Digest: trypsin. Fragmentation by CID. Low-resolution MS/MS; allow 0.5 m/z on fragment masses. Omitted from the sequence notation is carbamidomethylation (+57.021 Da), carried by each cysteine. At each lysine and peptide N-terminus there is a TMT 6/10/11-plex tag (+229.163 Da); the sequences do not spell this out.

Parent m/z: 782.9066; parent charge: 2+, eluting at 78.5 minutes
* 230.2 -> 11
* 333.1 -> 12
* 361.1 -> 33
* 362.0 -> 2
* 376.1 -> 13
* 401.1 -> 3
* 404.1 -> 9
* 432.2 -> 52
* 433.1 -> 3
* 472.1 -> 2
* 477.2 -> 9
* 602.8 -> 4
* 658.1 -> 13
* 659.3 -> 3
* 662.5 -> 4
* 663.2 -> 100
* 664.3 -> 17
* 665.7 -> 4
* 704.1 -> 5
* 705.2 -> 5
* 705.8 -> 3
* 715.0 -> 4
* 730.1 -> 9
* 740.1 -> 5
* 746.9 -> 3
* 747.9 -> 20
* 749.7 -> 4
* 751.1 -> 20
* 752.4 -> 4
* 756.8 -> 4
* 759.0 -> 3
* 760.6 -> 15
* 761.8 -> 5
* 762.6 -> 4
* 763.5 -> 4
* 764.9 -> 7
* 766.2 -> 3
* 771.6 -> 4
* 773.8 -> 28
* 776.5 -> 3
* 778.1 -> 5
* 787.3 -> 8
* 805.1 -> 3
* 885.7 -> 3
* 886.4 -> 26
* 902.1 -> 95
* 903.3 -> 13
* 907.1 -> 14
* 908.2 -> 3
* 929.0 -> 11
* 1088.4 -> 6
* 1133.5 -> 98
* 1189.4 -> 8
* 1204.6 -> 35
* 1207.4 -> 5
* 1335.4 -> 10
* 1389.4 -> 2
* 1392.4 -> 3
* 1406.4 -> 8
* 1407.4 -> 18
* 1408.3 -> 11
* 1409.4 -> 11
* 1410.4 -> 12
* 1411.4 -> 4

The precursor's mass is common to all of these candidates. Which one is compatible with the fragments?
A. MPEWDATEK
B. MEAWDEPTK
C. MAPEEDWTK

Candidate C. The matched b and y ions number 6 for A, 8 for B and 15 for C.

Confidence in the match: near certain
Peak assignments:
* 333.1 = a1
* 361.1 = b1
* 362.0 = b1 M+1
* 376.1 = y1
* 404.1 = a2
* 432.2 = b2
* 433.1 = b2 M+1
* 477.2 = y2
* 602.8 = y8^2+
* 658.1 = b4
* 663.2 = y3
* 664.3 = y3 M+1
* 773.8 = precursor-18^2+
* 787.3 = b5
* 902.1 = b6
* 907.1 = y5
* 908.2 = y5 M+1
* 1088.4 = b7
* 1133.5 = y7
* 1189.4 = b8
* 1204.6 = y8